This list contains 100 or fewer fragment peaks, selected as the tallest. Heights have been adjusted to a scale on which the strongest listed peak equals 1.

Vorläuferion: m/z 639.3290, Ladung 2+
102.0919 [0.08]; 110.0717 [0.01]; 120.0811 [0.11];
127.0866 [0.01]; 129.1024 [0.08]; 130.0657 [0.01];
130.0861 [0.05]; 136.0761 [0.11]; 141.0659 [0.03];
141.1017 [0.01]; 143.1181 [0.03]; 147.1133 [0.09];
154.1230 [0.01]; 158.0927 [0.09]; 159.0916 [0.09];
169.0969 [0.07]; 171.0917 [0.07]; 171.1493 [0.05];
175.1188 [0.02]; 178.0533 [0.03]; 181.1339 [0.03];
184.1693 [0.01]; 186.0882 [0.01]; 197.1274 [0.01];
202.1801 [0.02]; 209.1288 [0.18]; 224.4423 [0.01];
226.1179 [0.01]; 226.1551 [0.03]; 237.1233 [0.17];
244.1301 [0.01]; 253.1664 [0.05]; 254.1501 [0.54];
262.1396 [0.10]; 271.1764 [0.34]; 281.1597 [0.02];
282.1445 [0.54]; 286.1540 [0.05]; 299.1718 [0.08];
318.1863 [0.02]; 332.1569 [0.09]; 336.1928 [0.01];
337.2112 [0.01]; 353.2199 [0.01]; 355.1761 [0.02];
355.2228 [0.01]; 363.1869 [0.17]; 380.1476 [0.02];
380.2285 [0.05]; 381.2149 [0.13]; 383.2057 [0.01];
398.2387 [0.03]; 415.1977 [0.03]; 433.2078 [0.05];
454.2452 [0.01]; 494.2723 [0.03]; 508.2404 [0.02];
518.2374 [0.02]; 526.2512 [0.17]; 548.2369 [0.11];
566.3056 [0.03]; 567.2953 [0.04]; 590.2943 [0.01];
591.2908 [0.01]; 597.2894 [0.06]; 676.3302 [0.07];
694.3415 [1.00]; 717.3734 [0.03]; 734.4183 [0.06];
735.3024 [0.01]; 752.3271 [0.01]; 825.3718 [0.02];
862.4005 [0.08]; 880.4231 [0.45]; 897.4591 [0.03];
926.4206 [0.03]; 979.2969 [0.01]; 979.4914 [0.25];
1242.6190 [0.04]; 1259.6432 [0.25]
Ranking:
- [+57.0215]-QIVWPAYTDK (0.40)
Neutral mass: 1276.643 Da
Peaks accounted for: 694.3415 = y6, 282.1445 = b2-NH3, 880.4231 = y7, 271.1764 = a2, 979.4914 = y8, 526.2512 = y4, 363.1869 = y3, 381.2149 = b3-NH3, 136.0761 = immonium Y, 548.2369 = PAYTD internal, 262.1396 = y2, 159.0916 = immonium W, 158.0927 = a1, 147.1133 = y1, 129.1024 = y1-H2O, 299.1718 = b2, 862.4005 = y7-H2O, 676.3302 = y6-H2O, 169.0969 = PA internal, 597.2894 = y5, 380.2285 = b3-H2O, 433.2078 = PAYT internal, 130.0861 = y1-NH3, 286.1540 = VW internal, 567.2953 = b4-NH3, 897.4591 = b7-H2O, 566.3056 = b4-H2O, 398.2387 = b3, 508.2404 = y4-H2O, 518.2374 = WPAY internal, 380.1476 = YTD internal, 355.1761 = WPA internal, 281.1597 = b2-H2O, 186.0882 = b1, 244.1301 = y2-H2O, 141.1017 = PA-CO internal, 454.2452 = VWPA internal, 383.2057 = VWP internal

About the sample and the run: Sample organism: Verticillium dahliae JR2. Conditions of this sample: strain: JR2; material: mycelium; medium: potato dextrose medium; time: 72 h growth; extract: GFP-Trap affinity pull-down. The protease here was trypsin. Which instrument? Q Exactive HF. Fragments with a clear isotope pattern were recalculated as singly charged ions.